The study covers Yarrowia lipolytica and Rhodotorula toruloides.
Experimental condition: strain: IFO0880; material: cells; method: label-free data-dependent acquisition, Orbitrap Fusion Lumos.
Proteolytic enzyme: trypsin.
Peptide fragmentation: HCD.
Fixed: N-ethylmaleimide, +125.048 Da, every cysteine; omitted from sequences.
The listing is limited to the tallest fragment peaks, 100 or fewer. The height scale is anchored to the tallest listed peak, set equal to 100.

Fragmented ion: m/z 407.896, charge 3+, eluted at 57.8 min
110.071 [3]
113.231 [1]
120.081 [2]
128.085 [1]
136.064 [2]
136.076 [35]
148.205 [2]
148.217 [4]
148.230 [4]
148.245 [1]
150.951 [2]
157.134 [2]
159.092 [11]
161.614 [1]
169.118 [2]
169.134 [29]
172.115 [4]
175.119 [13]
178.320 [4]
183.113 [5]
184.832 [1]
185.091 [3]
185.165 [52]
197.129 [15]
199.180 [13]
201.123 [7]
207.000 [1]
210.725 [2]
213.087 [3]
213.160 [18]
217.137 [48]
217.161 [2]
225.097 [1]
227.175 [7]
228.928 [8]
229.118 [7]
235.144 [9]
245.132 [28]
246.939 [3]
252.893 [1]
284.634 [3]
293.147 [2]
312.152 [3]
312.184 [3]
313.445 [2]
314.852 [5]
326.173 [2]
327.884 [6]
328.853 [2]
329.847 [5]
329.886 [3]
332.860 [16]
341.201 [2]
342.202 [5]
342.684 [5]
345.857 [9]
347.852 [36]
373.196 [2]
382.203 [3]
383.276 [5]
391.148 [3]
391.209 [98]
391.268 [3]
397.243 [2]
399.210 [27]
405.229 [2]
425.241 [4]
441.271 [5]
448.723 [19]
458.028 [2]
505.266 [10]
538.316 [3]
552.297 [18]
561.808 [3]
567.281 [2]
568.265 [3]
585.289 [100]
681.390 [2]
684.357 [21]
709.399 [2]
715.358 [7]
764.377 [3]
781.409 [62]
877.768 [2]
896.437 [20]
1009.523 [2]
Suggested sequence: VLLDPVWSHR
Confidence: 0.99
PTMs: none
Formula: C57H88N16O14
Calculated mass: 1220.6666 Da
Matched intensity: 65%
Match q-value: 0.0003
Observed mass: 1220.666 Da
Fragment annotation: 585.289 (y4), 391.209 (y6++), 781.409 (y6), 185.165 (a2), 169.134 (int(PV-CO)), 399.210 (y3), 684.357 (y5), 896.437 (y7), 448.723 (y7++), 213.160 (b2), 197.129 (int(PV)), 199.180 (int(LL-CO)), 175.119 (y1), 159.092 (immonium W), 505.266 (y8++), 227.175 (int(LL)), 229.118 (int(LD)), 201.123 (int(LD-CO)), 441.271 (b4), 342.684 (y5++), 342.202 (int(LLD)), 425.241 (int(LDPV)), 764.377 (y6-NH3), 284.634 (y4-NH3++), 213.087 (int(DP)), 185.091 (int(DP-CO)), 568.265 (y4-NH3), 561.808 (y9++), 110.071 (immonium H), 382.203 (y6-H2O++), 326.173 (int(LDP)), 567.281 (y4-H2O), 1009.523 (y8), 293.147 (y4++), 225.097 (int(SH))